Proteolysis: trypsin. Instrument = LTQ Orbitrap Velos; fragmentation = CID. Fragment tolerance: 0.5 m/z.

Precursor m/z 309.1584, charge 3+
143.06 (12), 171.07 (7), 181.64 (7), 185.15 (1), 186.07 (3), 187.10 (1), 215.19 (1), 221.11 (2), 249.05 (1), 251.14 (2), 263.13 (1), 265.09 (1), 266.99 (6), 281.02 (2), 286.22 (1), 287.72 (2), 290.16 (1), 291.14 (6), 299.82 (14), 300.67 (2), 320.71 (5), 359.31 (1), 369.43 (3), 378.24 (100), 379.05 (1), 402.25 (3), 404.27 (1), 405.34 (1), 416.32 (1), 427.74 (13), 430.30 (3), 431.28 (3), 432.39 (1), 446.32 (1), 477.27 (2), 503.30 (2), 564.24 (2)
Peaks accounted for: y3++ at 181.64, y5++ at 320.71, y6++ at 378.24, y7++ at 427.74, b2 at 171.07, a2 at 143.06
Peptide call: AVDYDSKK
Confidence: confident
Close rivals: n/a
Modifications: none
Chemical formula: C40H64N10O15
Explained intensity: 66%
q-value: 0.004
Precursor neutral mass: 924.453 Da